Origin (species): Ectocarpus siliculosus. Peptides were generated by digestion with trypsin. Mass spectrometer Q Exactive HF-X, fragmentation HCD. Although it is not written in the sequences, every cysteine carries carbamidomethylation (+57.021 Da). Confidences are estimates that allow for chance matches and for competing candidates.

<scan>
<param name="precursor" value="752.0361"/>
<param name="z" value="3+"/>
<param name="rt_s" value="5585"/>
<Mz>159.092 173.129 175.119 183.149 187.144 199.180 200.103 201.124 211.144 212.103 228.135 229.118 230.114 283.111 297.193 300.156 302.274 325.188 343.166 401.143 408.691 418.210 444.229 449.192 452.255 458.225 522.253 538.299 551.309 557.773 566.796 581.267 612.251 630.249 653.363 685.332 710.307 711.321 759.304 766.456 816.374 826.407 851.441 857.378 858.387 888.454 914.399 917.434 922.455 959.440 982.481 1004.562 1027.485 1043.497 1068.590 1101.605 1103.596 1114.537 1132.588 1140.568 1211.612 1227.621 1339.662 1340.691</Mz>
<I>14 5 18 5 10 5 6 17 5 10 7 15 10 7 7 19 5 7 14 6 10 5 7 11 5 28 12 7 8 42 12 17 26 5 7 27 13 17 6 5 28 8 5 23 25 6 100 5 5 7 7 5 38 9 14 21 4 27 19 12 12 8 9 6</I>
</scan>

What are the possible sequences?
HSISLM(ox)MVQALLGFEYNER (confident)

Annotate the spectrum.
173.13 int SI-CO, 175.12 y1, 200.10 int QA, 201.12 int SI, 228.14 int VQ, 343.17 b6^2, 408.69 b7^2, 449.19 y7-NH3^2, 458.23 b8^2, 522.25 b9^2, 538.30 b5, 557.77 b10^2, 581.27 y4, 685.33 b6, 710.31 y5, 816.37 b7, 851.44 b8-CH4SO, 857.38 y6, 858.39 y6 M+1, 914.40 y7, 1027.49 y8, 1043.50 b9, 1114.54 b10, 1140.57 y9, 1211.61 y10, 1227.62 b11, 1339.66 y11

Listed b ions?
b5, b6, b7, b8, b9, b10 and b11.

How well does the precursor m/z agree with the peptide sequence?
The theoretical value, m/z 752.0380, yields a relative error of -2.5 ppm.

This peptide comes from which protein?
Mitochondrial Processing Peptidase beta subunit (MPP, D8LCM5), residues 301 to 319.